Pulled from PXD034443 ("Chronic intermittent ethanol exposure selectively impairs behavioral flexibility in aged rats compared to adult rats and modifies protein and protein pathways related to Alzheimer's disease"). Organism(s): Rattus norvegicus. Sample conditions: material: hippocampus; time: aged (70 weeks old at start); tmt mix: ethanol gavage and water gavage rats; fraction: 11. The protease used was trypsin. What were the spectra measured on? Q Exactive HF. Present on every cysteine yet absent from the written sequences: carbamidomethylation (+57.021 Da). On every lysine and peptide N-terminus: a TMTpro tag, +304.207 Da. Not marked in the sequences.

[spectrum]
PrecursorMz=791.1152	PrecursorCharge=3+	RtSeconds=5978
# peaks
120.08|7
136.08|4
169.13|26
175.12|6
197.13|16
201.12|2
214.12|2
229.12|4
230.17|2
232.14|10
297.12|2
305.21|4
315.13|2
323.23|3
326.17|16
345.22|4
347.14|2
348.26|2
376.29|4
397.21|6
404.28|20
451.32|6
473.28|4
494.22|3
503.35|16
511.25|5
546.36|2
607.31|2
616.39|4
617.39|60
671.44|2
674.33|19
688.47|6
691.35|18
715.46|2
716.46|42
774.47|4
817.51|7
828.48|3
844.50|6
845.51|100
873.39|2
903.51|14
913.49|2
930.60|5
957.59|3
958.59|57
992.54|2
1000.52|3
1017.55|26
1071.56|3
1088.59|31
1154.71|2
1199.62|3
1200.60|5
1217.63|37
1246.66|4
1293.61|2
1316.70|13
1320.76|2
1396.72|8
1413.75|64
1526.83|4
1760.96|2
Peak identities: 175.12 is y1, 232.14 is y2, 345.22 is y3, 473.28 is y4, 691.35 is y5, 903.51 is y7, 1017.55 is y8, 1088.59 is y9, 1217.63 is y10, 1316.70 is y11, 1413.75 is y12, 1526.83 is y13, 404.28 is b1, 503.35 is b2, 617.39 is b3, 716.46 is b4, 845.51 is b5, 958.59 is b6, 1154.71 is b8, 674.33 is y5-NH3, 1000.52 is y8-NH3, 1071.56 is y9-NH3, 1199.62 is y10-H2O, 1200.60 is y10-NH3, 1396.72 is y12-NH3, 828.48 is b5-NH3, 376.29 is a1, 688.47 is a4, 817.51 is a5, 930.60 is a6, 169.13 is int. PV-CO, 197.13 is int. PV, 201.12 is int. VE-CO, 214.12 is int. VN, 229.12 is int. VE, 297.12 is int. EAN-H2O, 315.13 is int. EAN, 326.17 is int. PVE, 347.14 is int. W(+31.99)Q, 397.21 is int. PVEA, 511.25 is int. PVEAN, 305.21 is intact tag
Suggested sequence: VVNVELPVEANLVW(+31.99)QLGR
Certainty: 0.90
Elemental formula: C101[13C]7H176N26[15N]2O31 | Calculated mass: 2370.3232 Da | Precursor mass error: +0.2 ppm | Intensity explained: 91% | Bonds covered: 16 of 17 | Protein's organism: Rattus norvegicus | Measured neutral mass: 2370.324 Da